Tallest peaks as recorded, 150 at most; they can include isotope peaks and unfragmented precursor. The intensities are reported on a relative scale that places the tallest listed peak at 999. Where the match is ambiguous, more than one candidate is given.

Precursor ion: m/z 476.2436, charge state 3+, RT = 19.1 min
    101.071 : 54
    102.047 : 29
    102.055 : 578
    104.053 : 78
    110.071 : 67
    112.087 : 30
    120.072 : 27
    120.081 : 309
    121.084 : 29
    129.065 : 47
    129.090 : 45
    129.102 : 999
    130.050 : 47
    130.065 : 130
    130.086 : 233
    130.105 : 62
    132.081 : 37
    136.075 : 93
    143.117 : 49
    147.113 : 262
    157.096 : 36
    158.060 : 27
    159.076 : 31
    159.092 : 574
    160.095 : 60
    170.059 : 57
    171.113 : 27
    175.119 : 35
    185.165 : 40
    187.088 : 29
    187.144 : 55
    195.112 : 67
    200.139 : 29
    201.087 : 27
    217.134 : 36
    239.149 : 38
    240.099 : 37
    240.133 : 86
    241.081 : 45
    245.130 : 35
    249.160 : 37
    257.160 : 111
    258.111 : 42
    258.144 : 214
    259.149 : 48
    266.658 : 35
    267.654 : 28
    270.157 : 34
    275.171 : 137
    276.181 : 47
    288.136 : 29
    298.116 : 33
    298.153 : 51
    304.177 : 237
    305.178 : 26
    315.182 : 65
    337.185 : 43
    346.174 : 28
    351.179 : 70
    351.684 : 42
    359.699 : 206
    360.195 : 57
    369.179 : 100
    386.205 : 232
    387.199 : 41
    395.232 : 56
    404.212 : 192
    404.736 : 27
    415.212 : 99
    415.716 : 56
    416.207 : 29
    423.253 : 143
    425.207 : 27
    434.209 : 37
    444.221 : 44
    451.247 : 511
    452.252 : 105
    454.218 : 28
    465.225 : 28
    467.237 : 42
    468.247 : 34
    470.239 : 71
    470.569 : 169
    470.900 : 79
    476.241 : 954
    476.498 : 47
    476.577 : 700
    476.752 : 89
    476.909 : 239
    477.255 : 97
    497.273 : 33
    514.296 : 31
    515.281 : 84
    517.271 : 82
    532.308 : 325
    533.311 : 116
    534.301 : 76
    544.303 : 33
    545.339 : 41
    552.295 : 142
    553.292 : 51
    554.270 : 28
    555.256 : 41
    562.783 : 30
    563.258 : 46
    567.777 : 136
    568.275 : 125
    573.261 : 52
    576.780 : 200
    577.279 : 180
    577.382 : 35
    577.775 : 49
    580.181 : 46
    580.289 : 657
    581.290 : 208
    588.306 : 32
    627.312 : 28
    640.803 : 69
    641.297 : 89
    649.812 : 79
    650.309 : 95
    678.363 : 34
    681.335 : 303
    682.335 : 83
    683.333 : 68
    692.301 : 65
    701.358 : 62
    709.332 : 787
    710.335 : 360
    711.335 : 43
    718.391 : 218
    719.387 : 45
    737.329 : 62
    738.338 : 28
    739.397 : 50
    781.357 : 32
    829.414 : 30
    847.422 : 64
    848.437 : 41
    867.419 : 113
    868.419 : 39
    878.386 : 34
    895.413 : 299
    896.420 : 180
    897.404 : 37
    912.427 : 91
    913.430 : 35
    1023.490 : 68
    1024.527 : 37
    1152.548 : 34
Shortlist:
- RFFEEWKEQK, 99%
Modified residues: none
Molecular formula: C67H95N17O18
Calculated mass: 1425.7041 Da
Intensity explained: 77%
Backbone bonds with an ion: 8 of 9
Neutral mass: 1425.709 Da
Residues whose order the peaks leave open: R1-F2
Fragment assignments:
ion	m/z
y1	147.11
y2	275.17
y3	404.21
y4	532.31
y4(2+)	266.66
y5	718.39
y5(2+)	359.70
y6	847.42
b2	304.18
b3	451.25
b4	580.29
b5	709.33
b6	895.41
b7	1023.49
b8	1152.55
b8(2+)	576.78
b9(2+)	640.80
y1-H2O	129.10
y1-NH3	130.09
y2-H2O	257.16
y2-NH3	258.14
y3-H2O	386.21
y4-H2O	514.30
y4-NH3	515.28
y5-NH3	701.36
y5-NH3(2+)	351.18
y6-H2O	829.41
y6-H2O(2+)	415.21
b4-NH3	563.26
b5-NH3	692.30
b6-NH3	878.39
b8-H2O(2+)	567.78
a2	276.18
a3	423.25
a4	552.30
a5	681.34
a6	867.42
prec-H2O(3+)	470.24
prec-NH3(3+)	470.57
prec(3+)	476.24
EQ-H2O internal	240.10
EQ internal	258.11
WK internal	315.18
imm Q	101.07
imm E	102.06
imm R-NH3	112.09
imm F	120.08
imm W	159.09
imm F M+1	121.08
imm W M+1	160.10
y2-NH3 M+1	259.15
b2 M+1	305.18
y5-NH3(2+) M+1	351.68
y6-H2O(2+) M+1	415.72
b3 M+1	452.25
prec-NH3(3+) M+1	470.90
prec(3+) M+1	476.58
prec(3+) M+2	476.91
y4 M+1	533.31
b8-H2O(2+) M+1	568.28
b8(2+) M+1	577.28
b8(2+) M+2	577.78
b4 M+1	581.29
a5 M+1	682.34
a5 M+2	683.33
b5 M+1	710.34
b5 M+2	711.34
a6 M+1	868.42
b6 M+1	896.42

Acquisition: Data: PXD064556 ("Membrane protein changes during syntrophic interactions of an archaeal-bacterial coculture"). Species listed for the study: Nitratidesulfovibrio vulgaris str. Hildenborough and Methanococcus maripaludis S2. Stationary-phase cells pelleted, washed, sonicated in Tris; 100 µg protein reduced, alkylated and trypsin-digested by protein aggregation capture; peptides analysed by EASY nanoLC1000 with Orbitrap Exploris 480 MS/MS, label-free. Recorded for this sample: treatment: monoculture; material: whole cells; medium: CCMA medium, anaerobic, 37 °C; time: stationary phase. Enzyme used for proteolysis: trypsin. Instrument: Orbitrap Exploris 480 (fragmentation by HCD).